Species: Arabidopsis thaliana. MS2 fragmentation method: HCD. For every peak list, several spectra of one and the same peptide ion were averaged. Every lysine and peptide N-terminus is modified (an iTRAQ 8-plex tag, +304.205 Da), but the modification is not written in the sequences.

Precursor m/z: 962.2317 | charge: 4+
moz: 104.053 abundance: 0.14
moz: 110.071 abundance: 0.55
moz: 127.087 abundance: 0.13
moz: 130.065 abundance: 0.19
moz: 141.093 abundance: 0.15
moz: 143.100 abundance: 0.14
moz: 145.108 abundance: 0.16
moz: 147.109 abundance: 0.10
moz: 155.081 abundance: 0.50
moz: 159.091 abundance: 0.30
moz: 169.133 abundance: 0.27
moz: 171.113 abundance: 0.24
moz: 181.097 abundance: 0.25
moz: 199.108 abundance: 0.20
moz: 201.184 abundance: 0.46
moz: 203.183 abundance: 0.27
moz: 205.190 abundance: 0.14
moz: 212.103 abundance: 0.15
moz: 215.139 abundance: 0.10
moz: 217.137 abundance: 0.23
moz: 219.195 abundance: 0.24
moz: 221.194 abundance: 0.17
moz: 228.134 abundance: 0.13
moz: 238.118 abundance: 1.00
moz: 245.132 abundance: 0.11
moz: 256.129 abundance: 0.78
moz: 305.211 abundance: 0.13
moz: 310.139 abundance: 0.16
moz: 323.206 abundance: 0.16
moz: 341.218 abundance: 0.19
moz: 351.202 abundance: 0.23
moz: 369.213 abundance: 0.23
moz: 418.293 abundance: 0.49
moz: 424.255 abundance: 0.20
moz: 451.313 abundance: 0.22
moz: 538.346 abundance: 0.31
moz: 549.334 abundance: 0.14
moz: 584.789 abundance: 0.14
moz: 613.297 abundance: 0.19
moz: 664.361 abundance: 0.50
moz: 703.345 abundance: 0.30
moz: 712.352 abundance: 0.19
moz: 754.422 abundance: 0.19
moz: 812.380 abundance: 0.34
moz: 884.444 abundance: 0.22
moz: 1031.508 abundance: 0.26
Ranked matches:
1. LMDYGFHGPTMSWPVPGTLMIEPTESESK, 0.90
Chemical formula: C159[13C]14H265N39[15N]2O51S3 | Calculated mass: 3844.8976 Da | Explained intensity: 58% | Backbone bonds with an ion: 11 of 28
Fragment ions: 104.053 -> Imm-M, 110.071 -> Imm-H, 159.091 -> Imm-W, 238.118 -> int. GPT-H2O, 256.129 -> int. GPT, 305.211 -> intact tag, 351.202 -> int. PVPG, 369.213 -> int. PGTL, 418.293 -> b1, 451.313 -> y1, 538.346 -> y2, 549.334 -> b2, 584.789 -> b7^2, 613.297 -> b8^2, 664.361 -> b3, 703.345 -> b10-H2O^2, 712.352 -> b10^2, 754.422 -> y4, 812.380 -> b12-H2O^2, 884.444 -> b5, 1031.508 -> b6